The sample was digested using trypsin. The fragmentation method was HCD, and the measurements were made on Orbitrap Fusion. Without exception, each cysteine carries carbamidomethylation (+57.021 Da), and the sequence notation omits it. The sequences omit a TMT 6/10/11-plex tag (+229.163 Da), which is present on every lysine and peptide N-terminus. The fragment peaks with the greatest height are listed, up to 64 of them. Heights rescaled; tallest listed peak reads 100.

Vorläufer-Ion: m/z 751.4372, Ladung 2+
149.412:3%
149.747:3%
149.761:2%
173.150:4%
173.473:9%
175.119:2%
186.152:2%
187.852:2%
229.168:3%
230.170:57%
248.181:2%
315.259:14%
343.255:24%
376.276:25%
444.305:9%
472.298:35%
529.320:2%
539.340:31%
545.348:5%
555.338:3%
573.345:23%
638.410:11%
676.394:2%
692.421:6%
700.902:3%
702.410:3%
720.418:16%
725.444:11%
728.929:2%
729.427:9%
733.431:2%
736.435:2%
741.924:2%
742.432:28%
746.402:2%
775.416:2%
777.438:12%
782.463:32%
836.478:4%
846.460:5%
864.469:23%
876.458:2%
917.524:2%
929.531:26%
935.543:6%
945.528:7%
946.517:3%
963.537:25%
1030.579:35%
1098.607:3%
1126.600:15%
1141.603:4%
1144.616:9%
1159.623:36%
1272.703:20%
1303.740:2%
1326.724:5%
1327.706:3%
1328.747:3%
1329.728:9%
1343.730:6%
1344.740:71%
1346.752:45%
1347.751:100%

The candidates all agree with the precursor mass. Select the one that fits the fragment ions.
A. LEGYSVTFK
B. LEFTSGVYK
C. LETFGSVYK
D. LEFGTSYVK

The answer is C. Count the b and y ions that match: 7 for A, 12 for B, 16 for C and 11 for D.

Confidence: very high
Interpreted peaks: y1 = 376.276, y2 = 539.340, y3 = 638.410, y4 = 725.444, y5 = 782.463, y6 = 929.531, y7 = 1030.579, y8 = 1159.623, b1 = 343.255, b2 = 472.298, b3 = 573.345, b4 = 720.418, b5 = 777.438, b6 = 864.469, b7 = 963.537, b8 = 1126.600, y8-H2O = 1141.603, b3-H2O = 555.338, b4-H2O = 702.410, b6-H2O = 846.460, b7-H2O = 945.528, a1 = 315.259, a2 = 444.305, a3 = 545.348, a4 = 692.421, a6 = 836.478, a7 = 935.543, a8 = 1098.607, prec-H2O 2+ = 742.432, intact tag = 230.170